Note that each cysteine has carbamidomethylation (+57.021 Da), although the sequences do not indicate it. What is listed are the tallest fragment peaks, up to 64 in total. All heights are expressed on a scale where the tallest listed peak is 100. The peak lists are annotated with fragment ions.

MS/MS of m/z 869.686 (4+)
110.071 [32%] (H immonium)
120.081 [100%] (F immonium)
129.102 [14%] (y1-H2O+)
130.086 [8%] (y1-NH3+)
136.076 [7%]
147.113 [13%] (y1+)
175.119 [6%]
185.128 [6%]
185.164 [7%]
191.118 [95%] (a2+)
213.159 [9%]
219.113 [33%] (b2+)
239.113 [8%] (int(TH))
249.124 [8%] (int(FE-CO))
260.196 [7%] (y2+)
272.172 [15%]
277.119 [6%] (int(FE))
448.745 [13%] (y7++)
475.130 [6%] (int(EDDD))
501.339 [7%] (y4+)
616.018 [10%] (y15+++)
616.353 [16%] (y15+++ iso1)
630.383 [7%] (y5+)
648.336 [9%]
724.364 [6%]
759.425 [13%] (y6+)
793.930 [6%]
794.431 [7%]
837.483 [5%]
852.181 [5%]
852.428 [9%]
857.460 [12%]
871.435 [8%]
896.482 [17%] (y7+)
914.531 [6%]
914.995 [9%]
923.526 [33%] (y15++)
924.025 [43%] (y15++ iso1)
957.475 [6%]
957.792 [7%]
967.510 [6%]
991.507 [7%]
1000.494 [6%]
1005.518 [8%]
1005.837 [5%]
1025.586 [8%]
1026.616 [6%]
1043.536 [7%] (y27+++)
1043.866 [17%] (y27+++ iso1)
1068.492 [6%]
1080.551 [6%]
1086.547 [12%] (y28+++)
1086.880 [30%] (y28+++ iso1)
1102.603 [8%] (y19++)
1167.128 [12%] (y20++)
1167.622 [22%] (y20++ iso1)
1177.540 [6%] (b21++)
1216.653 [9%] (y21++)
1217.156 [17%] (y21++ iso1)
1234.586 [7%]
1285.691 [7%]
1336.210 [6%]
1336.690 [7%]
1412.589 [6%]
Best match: AFEDDDITHVEGSVDPIRDIEIIHEELQLK
Est. probability: 90%
Modifications: none
Chemical formula: C152H239N39O54
Theoretical neutral mass: 3474.7155 Da
Backbone bonds with an ion: 13 of 29
Protein: Obg-like ATPase 1 (Ola1, Q9CZ30)
Neutral mass: 3474.715 Da
Residues the ladder does not order: A1-F2, D4-H9, G12-D15, P16-E21, L27-Q28

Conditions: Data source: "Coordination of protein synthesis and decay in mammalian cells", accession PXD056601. The sample under study is from Mus musculus. The proteins had been digested by trypsin. Instrument and fragmentation method: Orbitrap Exploris 480, HCD.